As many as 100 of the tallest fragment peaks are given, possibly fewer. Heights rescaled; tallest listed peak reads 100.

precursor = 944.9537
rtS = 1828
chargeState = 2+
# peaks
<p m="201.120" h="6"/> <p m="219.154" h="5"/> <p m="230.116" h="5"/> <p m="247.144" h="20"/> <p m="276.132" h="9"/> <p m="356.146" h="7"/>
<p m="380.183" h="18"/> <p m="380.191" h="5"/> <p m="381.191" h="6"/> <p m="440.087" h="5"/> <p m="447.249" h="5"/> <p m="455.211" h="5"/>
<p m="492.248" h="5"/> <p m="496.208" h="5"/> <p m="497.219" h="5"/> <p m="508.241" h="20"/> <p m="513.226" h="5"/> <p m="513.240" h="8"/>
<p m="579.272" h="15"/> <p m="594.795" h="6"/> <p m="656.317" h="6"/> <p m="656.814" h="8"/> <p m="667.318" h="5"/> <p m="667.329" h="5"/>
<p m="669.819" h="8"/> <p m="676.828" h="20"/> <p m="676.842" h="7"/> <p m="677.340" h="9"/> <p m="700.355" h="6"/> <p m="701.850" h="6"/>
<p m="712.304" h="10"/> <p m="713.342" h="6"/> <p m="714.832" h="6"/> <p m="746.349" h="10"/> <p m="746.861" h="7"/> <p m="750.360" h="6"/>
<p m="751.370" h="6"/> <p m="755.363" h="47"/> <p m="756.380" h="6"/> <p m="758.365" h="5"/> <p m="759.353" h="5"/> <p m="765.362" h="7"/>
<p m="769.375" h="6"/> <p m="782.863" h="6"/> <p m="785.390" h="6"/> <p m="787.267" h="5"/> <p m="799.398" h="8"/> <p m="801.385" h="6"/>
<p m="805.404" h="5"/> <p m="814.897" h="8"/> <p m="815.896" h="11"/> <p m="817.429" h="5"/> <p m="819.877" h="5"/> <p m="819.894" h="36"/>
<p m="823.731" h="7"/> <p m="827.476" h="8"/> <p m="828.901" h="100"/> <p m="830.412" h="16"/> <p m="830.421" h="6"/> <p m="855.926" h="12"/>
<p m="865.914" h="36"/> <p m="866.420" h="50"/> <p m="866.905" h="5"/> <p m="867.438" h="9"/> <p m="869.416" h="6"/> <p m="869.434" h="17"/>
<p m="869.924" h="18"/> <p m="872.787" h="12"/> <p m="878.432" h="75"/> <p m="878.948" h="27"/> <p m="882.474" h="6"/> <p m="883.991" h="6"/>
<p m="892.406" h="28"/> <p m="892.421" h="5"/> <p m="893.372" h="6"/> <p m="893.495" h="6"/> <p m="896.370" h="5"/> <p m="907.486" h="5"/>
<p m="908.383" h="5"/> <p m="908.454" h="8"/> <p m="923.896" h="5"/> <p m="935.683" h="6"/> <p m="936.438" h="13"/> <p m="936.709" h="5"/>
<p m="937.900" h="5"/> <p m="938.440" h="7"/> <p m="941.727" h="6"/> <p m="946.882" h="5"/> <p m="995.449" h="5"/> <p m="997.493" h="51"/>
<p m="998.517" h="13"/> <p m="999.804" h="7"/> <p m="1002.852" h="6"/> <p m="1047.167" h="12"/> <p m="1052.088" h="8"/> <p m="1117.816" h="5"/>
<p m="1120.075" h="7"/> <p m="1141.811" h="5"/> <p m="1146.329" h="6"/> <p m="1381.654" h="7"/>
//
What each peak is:
380.183: y3 +FVD
508.241: y4 +Q
579.272: y5 +A
892.406: y8 +PTD
865.914: y15++
769.375: b7
882.474: b8 +L
997.493: b9 +D
1381.654: b13
755.363: b14++ +Q
828.901: b15++ +F
878.432: b16++ +V
496.208: b5-H2O
751.370: b7-H2O
746.349: b14-H2O++
746.861: b14-NH3++
819.894: b15-H2O++
869.434: b16-H2O++
869.924: b16-NH3++
936.438: p-NH3++
247.144: internal-FV
276.132: internal-QF
356.146: internal-PEE
455.211: internal-PEEV
866.420: y15++ M+1
Assignment: GTPEEVRLDPTDAQFVD [99%]
PTMs: none
Formula: C81H125N21O31
Monoisotopic mass: 1887.8850 Da
Error: +4.1 ppm
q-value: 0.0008
Taxon: Mus musculus
Residues whose order the peaks leave open: G1-T2, P3-R7, P10-D12

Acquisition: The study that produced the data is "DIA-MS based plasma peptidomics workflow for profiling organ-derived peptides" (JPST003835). The material is from Mus musculus. Sample details: material: pancreas; extract: endogenous peptide extract. No digest: the peptides were measured without adding a protease. Instrument: timsTOF HT.